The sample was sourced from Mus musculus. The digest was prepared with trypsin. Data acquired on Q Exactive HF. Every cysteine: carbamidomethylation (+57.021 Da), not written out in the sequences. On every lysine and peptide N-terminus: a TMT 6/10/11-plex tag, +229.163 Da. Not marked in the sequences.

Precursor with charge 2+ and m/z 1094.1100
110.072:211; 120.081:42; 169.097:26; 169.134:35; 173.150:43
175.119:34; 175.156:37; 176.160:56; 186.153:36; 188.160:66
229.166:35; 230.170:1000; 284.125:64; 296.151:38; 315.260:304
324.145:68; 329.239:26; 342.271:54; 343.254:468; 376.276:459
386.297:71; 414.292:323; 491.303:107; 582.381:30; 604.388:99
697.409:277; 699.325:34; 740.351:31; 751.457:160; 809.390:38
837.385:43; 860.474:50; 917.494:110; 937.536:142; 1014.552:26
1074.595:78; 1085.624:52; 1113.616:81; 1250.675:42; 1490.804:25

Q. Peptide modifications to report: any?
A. The answer is no.

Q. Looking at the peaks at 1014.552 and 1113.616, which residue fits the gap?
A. A gap of 99.064 fits valine (V), residue mass 99.068.

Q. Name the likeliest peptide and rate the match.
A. IAPADYGPVHWFLDK
Chance of being right: 99%
Competing matches: nothing close

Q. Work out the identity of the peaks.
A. imm. H = 110.072 | imm. F = 120.081 | internal AP = 169.097 | cleaved tag = 230.170 | internal PAD = 284.125 | internal HW-CO = 296.151 | a1+ = 315.260 | internal HW = 324.145 | b1+ = 343.254 | y1+ = 376.276 | a2+ = 386.297 | b2+ = 414.292 | y2+ = 491.303 | b4+ = 582.381 | y3+ = 604.388 | b5+ = 697.409 | y4+ = 751.457 | b6+ = 860.474 | b7+ = 917.494 | y5+ = 937.536 | b8+ = 1014.552 | y6+ = 1074.595 | a9+ = 1085.624 | b9+ = 1113.616 | b10+ = 1250.675 | y10+ = 1490.804

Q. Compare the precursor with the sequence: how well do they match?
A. m/z (calc) = 1094.1038; error = +5.7 ppm.

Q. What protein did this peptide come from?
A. Obscurin (Obscn, A2AAJ9), residues 3460 to 3474.

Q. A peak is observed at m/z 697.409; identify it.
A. You are looking at b5+ at m/z 697.409, which corresponds to the first 5 residues (IAPAD), charge 1+.